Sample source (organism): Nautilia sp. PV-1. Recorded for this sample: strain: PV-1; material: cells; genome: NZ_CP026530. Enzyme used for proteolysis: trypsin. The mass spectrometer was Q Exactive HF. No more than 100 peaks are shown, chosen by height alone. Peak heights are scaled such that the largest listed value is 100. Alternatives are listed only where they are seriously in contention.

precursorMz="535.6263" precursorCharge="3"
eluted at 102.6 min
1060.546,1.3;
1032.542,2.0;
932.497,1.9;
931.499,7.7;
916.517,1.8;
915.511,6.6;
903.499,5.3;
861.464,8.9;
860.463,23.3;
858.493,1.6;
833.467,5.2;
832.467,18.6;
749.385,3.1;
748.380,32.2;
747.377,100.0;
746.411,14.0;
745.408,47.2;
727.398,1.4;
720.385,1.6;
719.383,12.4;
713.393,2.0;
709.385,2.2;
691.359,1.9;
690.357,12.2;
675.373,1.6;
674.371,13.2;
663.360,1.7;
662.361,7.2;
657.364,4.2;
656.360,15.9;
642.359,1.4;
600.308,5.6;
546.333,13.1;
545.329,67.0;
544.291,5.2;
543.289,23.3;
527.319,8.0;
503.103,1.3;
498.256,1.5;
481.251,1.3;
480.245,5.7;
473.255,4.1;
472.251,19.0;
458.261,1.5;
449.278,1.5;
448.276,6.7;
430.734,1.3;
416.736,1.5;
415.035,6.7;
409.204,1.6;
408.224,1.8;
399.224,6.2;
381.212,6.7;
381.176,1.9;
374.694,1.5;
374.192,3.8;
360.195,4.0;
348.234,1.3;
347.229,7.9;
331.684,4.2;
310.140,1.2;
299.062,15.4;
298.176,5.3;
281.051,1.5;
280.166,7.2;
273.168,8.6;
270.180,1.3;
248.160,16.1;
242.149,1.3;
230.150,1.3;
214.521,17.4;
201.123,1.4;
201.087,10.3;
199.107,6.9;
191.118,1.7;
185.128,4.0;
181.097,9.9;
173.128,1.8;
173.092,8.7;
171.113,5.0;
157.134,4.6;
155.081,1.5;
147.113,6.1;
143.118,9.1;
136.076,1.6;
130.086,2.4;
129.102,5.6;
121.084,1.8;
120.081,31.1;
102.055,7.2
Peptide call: SRLDAFGLAEPTVTK
How sure: high, 99%
PTMs: none
Formula: C71H117N19O23
Theoretical neutral mass: 1603.8570 Da
Precursor error: +0.1 ppm
Matched intensity: 88%
Cleavages seen: 11 of 14
Measured neutral mass: 1603.857 Da
Stretches of unproven order: S1-D4
Matched peaks: 747.377 b7+; 545.329 y5+; 745.408 y7+; 748.380 b7+ isotope; 120.081 immonium F; 543.289 b5+; 860.463 b8+; 472.251 b4+; 832.467 a8+; 248.160 y2+; 656.360 y6-H2O+; 746.411 y7+ isotope; 674.371 y6+; 546.333 y5+ isotope; 719.383 a7+; 690.357 b6+; 201.087 internal AE; 181.097 internal PT-H2O; 143.118 internal GL-CO; 861.464 b8+ isotope; 173.092 internal AE-CO; 273.168 y5++; 527.319 y5-H2O+; 347.229 y3+; 931.499 b9+; 280.166 internal PTV-H2O; 662.361 a6+; 102.055 immonium E; 199.107 internal PT; 448.276 y4+; 915.511 y9+; 399.224 internal PTVT; 147.113 y1+; 129.102 y1-H2O+; 903.499 a9+; 298.176 internal PTV; 833.467 a8+ isotope; 544.291 b5+ isotope; 171.113 internal GL; 157.134 internal LA-CO; 657.364 y6-H2O+ isotope; 473.255 b4+ isotope; 185.128 internal LA; 374.192 b7++; 749.385 b7+ 2nd isotope; 130.086 y1-NH3+; 1032.542 a10+; 932.497 b9+ isotope; 691.359 b6+ isotope; 916.517 y9+ isotope; 121.084 immonium F isotope; 173.128 internal TV-CO; 663.360 a6+ isotope; 720.385 a7+ isotope; 858.493 y8+; 675.373 y6+ isotope; 449.278 y4+ isotope; 458.261 y9++; 374.694 b7++ isotope; 727.398 y7-H2O+; 201.123 internal TV; 1060.546 b10+; 230.150 y2-H2O+; 242.149 internal GLA; 430.734 b8++; 348.234 y3+ isotope